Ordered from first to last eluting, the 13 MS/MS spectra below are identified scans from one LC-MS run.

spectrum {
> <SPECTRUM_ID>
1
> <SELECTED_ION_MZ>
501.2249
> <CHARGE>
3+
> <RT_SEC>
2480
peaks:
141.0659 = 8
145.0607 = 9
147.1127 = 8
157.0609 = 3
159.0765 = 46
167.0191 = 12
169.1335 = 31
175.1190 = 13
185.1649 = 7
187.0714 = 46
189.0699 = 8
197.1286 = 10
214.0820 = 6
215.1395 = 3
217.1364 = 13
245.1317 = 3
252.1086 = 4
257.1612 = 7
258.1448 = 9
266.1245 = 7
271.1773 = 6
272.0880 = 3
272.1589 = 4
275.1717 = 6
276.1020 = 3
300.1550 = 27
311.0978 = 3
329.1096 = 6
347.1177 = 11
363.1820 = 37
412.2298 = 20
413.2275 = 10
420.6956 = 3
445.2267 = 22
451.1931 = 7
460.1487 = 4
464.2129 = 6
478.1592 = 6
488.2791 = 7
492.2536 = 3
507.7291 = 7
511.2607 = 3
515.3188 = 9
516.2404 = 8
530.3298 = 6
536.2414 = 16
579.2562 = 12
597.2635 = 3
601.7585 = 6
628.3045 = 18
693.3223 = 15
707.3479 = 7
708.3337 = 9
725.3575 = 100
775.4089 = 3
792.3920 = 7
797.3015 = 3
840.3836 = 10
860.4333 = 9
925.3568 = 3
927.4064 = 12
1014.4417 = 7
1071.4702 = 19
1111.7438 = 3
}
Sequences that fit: {"DALMGSSDPSEHQK": "confident"}
Assignments:
y6	725.3575
a2	159.0765
b2	187.0714
y6^2	363.1820
b3	300.1550
y3	412.2298
y10	1071.4702
y5	628.3045
y10^2	536.2414
internal LM-28	217.1364
internal GSSD	347.1177
y7	840.3836
y2-17	258.1448
y6-17	708.3337
internal GS	145.0607
y1	147.1127
internal MG	189.0699
y9^2	507.7291
y9	1014.4417
y6-18	707.3479
internal HQ	266.1245
internal PSEH	451.1931
y2-18	257.1612
y11^2	601.7585
y2	275.1717
y8^2	464.2129
a3	272.1589
internal MGS	276.1020
internal LM	245.1317
y7^2	420.6956

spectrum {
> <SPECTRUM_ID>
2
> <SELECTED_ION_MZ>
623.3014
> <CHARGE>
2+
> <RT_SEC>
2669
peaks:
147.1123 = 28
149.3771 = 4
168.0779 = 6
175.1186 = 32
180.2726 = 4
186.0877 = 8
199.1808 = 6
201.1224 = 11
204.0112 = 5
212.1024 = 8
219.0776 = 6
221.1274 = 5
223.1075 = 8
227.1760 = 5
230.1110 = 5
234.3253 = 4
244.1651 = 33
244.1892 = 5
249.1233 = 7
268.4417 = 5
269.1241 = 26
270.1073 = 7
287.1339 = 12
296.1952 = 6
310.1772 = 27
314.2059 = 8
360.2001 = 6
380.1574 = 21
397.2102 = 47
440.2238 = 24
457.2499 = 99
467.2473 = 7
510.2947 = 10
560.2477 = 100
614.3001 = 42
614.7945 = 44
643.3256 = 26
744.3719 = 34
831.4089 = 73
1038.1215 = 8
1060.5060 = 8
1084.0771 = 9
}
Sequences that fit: {"QGTQSTWPANR": "confident"}
Assignments:
y4	457.2499
y7	831.4089
prec-17^2	614.7945
prec-18^2	614.3001
y6	744.3719
y1	175.1186
b3-18	269.1241
y5	643.3256
y4-17	440.2238
b3	287.1339
b2	186.0877
y9	1060.5060
internal TQ-18	212.1024
b3-17	270.1073
y3	360.2001
b2-18	168.0779
internal TQ	230.1110

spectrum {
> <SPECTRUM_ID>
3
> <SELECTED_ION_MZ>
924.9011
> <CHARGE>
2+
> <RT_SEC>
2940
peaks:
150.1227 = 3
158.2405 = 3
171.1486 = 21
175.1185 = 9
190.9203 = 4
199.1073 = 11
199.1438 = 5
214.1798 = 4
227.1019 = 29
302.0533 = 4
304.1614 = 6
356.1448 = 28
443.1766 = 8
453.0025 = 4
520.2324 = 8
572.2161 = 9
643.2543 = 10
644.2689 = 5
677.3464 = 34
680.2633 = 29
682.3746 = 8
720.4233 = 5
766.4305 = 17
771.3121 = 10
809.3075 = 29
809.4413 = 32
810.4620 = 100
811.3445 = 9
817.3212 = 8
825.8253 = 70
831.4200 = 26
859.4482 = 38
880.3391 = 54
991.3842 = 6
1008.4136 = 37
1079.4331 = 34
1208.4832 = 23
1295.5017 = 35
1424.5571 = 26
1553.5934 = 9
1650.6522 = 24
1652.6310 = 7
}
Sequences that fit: {"VVPEESEAQAEGCSEER": "confident"}
Assignments:
y15^2	825.8253
y8	880.3391
y9	1008.4136
y12	1295.5017
y10	1079.4331
y7	809.3075
y6	680.2633
internal PE	227.1019
internal PEE	356.1448
y13	1424.5571
y15	1650.6522
y11	1208.4832
a2	171.1486
internal PE-28	199.1073
internal PEESEA	643.2543
internal PEESE	572.2161
y1	175.1185
y14	1553.5934
y15-17^2	817.3212
y4	520.2324
internal PEES	443.1766
y9-17	991.3842
y2	304.1614
b2	199.1438

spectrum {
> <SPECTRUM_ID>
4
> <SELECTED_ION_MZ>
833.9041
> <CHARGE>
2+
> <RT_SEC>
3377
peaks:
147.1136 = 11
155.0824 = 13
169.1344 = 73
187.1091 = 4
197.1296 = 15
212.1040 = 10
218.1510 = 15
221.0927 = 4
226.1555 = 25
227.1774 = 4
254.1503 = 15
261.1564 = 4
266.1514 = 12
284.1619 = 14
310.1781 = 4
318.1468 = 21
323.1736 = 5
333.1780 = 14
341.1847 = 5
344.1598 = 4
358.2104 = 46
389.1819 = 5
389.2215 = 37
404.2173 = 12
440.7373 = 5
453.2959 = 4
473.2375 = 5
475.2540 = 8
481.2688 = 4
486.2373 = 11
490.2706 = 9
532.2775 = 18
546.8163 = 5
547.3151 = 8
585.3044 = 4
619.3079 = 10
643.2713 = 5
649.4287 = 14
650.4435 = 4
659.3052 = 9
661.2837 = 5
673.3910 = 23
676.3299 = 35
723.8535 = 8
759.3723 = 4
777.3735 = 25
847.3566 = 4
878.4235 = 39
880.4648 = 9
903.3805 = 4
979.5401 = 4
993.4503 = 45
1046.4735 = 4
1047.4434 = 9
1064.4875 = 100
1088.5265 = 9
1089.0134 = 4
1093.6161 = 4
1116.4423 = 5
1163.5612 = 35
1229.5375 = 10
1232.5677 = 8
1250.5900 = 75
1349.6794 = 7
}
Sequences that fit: {"YGPVSVADTTGSGAADAK": "fairly confident"}
Assignments:
y12	1064.4875
y14	1250.5900
internal PV-28	169.1344
y11	993.4503
y10	878.4235
y8	676.3299
y13	1163.5612
y9	777.3735
b3	318.1468
y6	532.2775
internal GPV	254.1503
internal PV	197.1296
y2	218.1510
internal PVS	284.1619
y3	333.1780
internal GP	155.0824
y4	404.2173
internal PVS-18	266.1514
y1	147.1136
b5-18	486.2373
y7	619.3079
y8-17	659.3052
y14-18	1232.5677
y16^2	723.8535
y5	475.2540
y15	1349.6794
internal GPVS	341.1847
b6-18	585.3044
y12-18	1046.4735
y9-18	759.3723
b2	221.0927
internal VS	187.1091

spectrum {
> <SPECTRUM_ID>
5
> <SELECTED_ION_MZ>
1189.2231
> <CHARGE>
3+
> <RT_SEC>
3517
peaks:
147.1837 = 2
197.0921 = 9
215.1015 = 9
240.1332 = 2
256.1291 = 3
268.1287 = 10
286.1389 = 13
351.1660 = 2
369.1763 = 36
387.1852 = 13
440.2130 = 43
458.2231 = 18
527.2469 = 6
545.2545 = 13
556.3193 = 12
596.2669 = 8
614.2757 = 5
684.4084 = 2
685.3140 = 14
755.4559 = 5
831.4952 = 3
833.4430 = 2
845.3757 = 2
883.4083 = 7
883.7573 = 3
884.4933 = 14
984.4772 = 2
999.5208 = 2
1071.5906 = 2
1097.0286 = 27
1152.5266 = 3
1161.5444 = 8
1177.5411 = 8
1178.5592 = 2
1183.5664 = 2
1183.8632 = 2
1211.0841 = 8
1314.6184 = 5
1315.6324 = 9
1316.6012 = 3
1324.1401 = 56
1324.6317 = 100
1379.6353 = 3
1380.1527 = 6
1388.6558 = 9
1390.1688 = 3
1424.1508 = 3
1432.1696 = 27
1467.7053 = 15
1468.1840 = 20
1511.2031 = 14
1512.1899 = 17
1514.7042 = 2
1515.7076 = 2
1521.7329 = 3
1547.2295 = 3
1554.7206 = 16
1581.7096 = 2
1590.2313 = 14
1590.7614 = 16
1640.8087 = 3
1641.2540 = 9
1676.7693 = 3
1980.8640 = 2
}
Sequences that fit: {"[+42.0106]-ATATASSASEPEVEPQARPEAEGEEDEAKPAGVGR": "confident"}
Assignments:
y25^2+i	1324.6317
y25^2	1324.1401
b5-18	440.2130
b4-18	369.1763
y21^2	1097.0286
y27^2	1432.1696
b5	458.2231
y30^2	1554.7206
y28^2	1467.7053
y29^2	1511.2031
y31^2	1590.2313
b8-18	685.3140
y9	884.4933
b3	286.1389
b4	387.1852
b6	545.2545
y6	556.3193
b3-18	268.1287
y25-17^2	1315.6324
b2-18	197.0921
y26^2	1388.6558
b2	215.1015
y22^2	1161.5444
y23^2	1211.0841
b6-18	527.2469
y26-17^2	1380.1527
b7-18	614.2757
y13	1314.6184
y8	755.4559
y26-18^2	1379.6353
y10	999.5208
y15+i	1515.7076
y19^2	984.4772
b16-17	1581.7096
y15	1514.7042
y7	684.4084

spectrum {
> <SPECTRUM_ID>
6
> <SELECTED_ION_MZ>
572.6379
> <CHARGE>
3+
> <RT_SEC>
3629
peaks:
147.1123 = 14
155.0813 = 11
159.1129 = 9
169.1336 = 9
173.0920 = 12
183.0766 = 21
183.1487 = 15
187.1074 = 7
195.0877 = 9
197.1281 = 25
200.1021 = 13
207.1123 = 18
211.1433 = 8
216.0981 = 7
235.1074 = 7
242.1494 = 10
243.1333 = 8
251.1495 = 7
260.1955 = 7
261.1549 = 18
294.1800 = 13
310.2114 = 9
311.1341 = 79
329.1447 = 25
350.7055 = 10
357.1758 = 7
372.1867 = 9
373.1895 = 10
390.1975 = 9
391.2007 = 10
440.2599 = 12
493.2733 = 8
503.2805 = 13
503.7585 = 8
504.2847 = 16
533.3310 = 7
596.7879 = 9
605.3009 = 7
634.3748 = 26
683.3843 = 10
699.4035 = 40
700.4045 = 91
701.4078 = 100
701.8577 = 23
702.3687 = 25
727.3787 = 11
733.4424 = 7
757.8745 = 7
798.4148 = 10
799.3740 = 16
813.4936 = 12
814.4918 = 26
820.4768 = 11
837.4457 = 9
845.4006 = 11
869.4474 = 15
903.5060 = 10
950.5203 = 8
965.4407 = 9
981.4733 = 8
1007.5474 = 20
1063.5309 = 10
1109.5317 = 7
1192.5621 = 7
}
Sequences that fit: {"SFIHEQGPSVTSSVIK": "fairly confident"}
Assignments:
y6	634.3748
a2	207.1123
b7	799.3740
y1	147.1123
y8	820.4768
b9-18	965.4407
b4^2	243.1333
y7	733.4424
y5	533.3310
b2	235.1074
y2	260.1955

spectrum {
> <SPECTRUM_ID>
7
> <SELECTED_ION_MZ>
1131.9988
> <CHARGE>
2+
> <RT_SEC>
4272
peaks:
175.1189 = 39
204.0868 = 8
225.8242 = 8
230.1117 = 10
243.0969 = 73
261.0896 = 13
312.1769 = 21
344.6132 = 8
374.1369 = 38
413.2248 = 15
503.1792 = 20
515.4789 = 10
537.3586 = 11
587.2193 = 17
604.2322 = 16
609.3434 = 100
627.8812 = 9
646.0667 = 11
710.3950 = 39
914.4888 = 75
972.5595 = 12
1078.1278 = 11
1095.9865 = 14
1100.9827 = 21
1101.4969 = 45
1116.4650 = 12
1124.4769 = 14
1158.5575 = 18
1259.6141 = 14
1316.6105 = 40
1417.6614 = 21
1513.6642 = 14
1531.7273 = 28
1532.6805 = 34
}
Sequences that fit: {"[+42.0106]-AEMETQNTGTEDGFTPVTHR": "confident"}
Assignments:
y5	609.3434
y8	914.4888
b2	243.0969
y12	1316.6105
y6	710.3950
y1	175.1189
b3	374.1369
y14	1531.7273
y13	1417.6614
y2	312.1769
b4	503.1792
y10	1158.5575
b5	604.2322
y3	413.2248
y11	1259.6141
internal EM	261.0896
internal TQ	230.1117

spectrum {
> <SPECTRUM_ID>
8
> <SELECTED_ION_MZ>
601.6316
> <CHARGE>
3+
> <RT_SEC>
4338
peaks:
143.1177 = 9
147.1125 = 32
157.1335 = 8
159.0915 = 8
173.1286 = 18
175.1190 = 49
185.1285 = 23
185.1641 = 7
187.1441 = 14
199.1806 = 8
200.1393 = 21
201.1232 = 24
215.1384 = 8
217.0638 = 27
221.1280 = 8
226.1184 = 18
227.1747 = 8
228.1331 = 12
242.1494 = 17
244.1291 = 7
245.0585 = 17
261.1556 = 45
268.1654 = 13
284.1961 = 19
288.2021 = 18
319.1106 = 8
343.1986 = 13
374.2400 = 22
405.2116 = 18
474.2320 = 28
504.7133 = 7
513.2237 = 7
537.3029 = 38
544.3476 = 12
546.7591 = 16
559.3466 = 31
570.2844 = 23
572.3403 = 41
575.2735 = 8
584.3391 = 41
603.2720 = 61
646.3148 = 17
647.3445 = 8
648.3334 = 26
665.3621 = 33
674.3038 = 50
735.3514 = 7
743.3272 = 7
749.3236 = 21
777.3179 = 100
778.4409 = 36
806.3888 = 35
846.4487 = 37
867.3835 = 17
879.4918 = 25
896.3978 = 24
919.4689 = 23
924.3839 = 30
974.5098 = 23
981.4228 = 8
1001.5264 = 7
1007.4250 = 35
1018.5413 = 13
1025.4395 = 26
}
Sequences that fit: {"RSTEEACFTLQYLNK": "confident"}
Assignments:
b7	777.3179
b5	603.2720
b6	674.3038
y2	261.1556
y4	537.3029
y6	778.4409
b9-18	1007.4250
y5	665.3621
y1	147.1125
b8	924.3839
b4	474.2320
y5-17	648.3334
b9	1025.4395
y7	879.4918
a8	896.3978
y3	374.2400
a7	749.3236
internal LN-28	200.1393
internal LQY	405.2116
a6	646.3148
internal LQ	242.1494
internal TL-28	187.1441
internal TLQ	343.1986
internal LN	228.1331
a5	575.2735
internal TL	215.1384
b9-17^2	504.7133
b9^2	513.2237
y2-17	244.1291

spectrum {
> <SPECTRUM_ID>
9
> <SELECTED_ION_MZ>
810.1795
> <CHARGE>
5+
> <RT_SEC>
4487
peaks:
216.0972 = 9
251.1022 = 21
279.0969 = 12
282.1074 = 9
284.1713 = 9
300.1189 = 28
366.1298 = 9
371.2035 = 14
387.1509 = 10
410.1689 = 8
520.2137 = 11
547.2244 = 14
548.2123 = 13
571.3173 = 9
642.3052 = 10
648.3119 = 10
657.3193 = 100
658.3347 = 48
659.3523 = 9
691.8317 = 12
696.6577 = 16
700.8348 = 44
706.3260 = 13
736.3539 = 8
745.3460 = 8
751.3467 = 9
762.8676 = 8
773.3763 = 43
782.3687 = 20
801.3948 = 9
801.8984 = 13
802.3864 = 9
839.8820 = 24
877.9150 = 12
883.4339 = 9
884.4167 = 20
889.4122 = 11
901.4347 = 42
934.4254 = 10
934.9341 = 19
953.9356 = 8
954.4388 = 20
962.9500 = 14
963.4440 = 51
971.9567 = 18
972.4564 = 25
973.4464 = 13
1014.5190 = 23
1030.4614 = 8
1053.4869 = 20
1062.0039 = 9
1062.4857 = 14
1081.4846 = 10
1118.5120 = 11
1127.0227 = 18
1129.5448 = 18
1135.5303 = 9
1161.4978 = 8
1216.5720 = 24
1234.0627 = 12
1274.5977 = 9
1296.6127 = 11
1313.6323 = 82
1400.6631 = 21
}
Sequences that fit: {"QSPDHPTVGAGMLHITENGPTEVDYSPSDIQDSSLSHK": "fairly confident"}
Assignments:
y12^2	657.3193
y12	1313.6323
b19-17^2	963.4440
y13^2	700.8348
y7	773.3763
y8	901.4347
internal SPD	300.1189
b10-18	972.4564
y15^2	839.8820
y11	1216.5720
y9	1014.5190
internal YS	251.1022
y13	1400.6631
y8-17	884.4167
y14^2	782.3687
b18-17^2	934.9341
b19^2	971.9567
y10	1129.5448
b22-17^2	1127.0227
b19-18^2	962.9500
y3	371.2035
b5-18	547.2244
y30^3	1062.4857
b5-17	548.2123
b28^3	973.4464
b14-17^2	706.3260
b17-17^2	877.9150
y13-18^2	691.8317
b24-17^2	1234.0627
internal DY	279.0969
y16^2	889.4122
y12-17	1296.6127
internal SPSD	387.1509
y20^2	1081.4846
b19^3	648.3119
y5	571.3173
b22^2	1135.5303
internal SPD-18	282.1074
y2	284.1713
b21-18^2	1062.0039
y8-18	883.4339
b2	216.0972
internal DYS	366.1298
b4-18	410.1689
b11-17	1030.4614
y17^2	953.9356
b15-17^2	762.8676
b12-17	1161.4978

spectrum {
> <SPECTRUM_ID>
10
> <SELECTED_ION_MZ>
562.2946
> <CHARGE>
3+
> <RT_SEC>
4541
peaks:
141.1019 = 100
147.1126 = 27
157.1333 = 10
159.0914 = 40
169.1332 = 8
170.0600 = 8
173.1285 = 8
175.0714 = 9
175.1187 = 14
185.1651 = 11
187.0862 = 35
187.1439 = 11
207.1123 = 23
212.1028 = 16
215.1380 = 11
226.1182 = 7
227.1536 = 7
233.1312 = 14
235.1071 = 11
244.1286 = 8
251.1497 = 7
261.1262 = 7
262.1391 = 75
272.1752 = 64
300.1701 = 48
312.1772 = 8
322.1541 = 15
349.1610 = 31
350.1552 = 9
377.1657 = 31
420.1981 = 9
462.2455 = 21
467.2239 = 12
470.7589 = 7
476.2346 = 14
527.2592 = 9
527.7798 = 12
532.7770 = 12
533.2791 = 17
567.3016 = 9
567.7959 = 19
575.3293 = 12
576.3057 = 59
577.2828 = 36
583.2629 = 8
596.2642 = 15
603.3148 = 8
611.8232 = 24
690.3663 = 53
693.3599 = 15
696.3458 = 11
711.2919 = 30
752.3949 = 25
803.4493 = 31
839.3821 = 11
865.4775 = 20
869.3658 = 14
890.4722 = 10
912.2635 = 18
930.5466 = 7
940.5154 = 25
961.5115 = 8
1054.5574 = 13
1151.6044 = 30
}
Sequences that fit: {"LWYAPNHIITVDDK": "confident"}
Assignments:
y2	262.1391
a2	272.1752
y10^2	576.3057
y6	690.3663
b2	300.1701
Imm-W	159.0914
y5	577.2828
y7	803.4493
y3	377.1657
internal PNH	349.1610
y10	1151.6044
y1	147.1126
y8	940.5154
y11^2	611.8232
internal YA-28	207.1123
y8-17^2	462.2455
y10-17^2	567.7959
internal PN	212.1028
y12^2	693.3599
y4	476.2346
y9	1054.5574
internal PNHII	575.3293
y9^2	527.7798
internal IT-28	187.1439
internal IT	215.1380
internal YA	235.1071
y10-18^2	567.3016
internal APNH	420.1981
y11-17^2	603.3148
y2-18	244.1286
y8^2	470.7589
internal HI	251.1497

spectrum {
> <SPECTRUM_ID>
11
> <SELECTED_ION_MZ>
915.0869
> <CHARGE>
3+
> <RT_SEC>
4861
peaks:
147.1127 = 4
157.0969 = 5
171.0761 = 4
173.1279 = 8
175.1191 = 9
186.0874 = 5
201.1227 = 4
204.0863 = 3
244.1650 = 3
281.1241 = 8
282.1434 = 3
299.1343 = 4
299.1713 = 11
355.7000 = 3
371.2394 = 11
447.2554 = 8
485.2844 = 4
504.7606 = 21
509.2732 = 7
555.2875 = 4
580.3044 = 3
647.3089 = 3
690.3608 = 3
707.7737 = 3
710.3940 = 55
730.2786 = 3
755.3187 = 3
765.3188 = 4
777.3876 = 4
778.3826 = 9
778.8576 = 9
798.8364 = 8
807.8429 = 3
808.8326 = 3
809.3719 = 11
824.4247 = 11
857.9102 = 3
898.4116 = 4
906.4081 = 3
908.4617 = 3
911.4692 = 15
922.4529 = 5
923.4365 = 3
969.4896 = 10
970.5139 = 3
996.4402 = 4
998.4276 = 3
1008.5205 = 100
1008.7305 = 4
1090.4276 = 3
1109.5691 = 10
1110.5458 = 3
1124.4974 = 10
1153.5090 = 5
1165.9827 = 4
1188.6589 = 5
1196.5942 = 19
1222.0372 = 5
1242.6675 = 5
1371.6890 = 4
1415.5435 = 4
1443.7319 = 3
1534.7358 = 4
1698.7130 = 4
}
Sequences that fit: {"QGLLDAYHDGACCSLSTPSNPQNPVR": "fairly confident"}
Assignments:
y9	1008.5205
y6	710.3940
y9^2	504.7606
y11	1196.5942
y8	911.4692
y3	371.2394
b3	299.1713
b11-17	1124.4974
y10	1109.5691
y1	175.1191
internal SL-28	173.1279
internal PSN-18	281.1241
b5-18	509.2732
b2	186.0874
y4	485.2844
b9-17	996.4402
y10^2	555.2875
internal SL	201.1227
internal PSN	299.1343
b6-18	580.3044
y6^2	355.7000
b3-17	282.1434

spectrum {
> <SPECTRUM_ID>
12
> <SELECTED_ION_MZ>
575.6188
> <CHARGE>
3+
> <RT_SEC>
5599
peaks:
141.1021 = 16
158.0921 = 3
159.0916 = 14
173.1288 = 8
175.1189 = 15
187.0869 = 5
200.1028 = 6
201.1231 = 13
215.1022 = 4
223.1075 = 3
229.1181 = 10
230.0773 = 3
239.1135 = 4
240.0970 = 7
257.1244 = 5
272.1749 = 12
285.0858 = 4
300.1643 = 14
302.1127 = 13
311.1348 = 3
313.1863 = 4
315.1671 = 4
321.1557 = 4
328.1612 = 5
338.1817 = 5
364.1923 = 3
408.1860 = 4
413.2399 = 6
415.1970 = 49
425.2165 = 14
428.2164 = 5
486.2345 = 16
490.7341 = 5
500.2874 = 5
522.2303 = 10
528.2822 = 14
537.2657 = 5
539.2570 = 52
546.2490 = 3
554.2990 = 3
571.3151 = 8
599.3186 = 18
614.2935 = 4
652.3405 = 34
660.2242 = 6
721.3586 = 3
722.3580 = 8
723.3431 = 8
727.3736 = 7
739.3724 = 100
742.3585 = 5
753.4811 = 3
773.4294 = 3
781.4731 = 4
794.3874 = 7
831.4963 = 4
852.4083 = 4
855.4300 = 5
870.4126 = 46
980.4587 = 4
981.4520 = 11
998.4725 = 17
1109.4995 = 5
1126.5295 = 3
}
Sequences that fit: {"IWDLAQQMSLNSYR": "confident"}
Assignments:
y6	739.3724
y4	539.2570
b3	415.1970
y7	870.4126
y5	652.3405
b5	599.3186
y8	998.4725
internal WDLA	486.2345
y1	175.1189
b4	528.2822
Imm-W	159.0916
y3	425.2165
internal SL	201.1231
internal WD	302.1127
a2	272.1749
y8-17	981.4520
y4-17	522.2303
internal DL	229.1181
internal SL-28	173.1288
b6	727.3736
internal AQ	200.1028
y2	338.1817
internal AQQ	328.1612
b7	855.4300
a4	500.2874
y8-18^2	490.7341
internal DLAQ	428.2164
internal QQ	257.1244
y9-17	1109.4995
y2-17	321.1557
internal LAQ	313.1863
internal SLN	315.1671
y8-18	980.4587
y7-18	852.4083
y3-17	408.1860
y1-17	158.0921
y6-18	721.3586
y9	1126.5295

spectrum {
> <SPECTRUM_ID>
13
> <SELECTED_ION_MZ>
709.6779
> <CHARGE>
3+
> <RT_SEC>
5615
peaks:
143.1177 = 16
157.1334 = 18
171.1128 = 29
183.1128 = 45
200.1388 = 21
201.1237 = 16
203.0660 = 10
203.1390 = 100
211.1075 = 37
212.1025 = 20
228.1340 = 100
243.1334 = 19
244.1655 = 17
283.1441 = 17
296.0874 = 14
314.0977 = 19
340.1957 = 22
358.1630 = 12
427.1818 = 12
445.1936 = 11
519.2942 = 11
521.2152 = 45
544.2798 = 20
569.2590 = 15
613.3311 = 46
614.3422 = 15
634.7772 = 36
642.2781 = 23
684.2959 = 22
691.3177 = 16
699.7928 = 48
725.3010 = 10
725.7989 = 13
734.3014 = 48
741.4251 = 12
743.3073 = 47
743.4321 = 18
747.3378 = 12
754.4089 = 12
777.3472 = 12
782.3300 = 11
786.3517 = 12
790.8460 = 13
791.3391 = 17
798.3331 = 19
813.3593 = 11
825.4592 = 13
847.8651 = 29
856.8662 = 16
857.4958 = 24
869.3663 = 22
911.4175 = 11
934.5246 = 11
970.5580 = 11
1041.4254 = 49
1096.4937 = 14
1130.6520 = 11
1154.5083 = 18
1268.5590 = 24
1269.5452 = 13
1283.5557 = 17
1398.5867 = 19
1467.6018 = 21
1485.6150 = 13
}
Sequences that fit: {"LNPNKDNDGGAGDLEDSLVAL": "fairly confident"}
Assignments:
b2	228.1340
y2	203.1390
b2-17	211.1075
b13^2	634.7772
b17-18^2	847.8651
b13	1268.5590
internal PNKDND	684.2959
internal PNK	340.1957
a2	200.1388
b17^2	856.8662
b14^2	691.3177
b11	1096.4937
internal DLE	358.1630
b15-17^2	747.3378
b16^2	813.3593
internal LEDS	445.1936
b8	911.4175

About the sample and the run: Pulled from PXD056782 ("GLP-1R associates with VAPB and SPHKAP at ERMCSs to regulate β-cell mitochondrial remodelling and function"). The sample was prepared from Rattus norvegicus. Conditions of this sample: material: beta cell line (insulinoma cells); extract: anti-FLAG co-immunoprecipitate, on-bead tryptic digest. The sample was digested using trypsin. Spectra were recorded on Q Exactive using HCD fragmentation.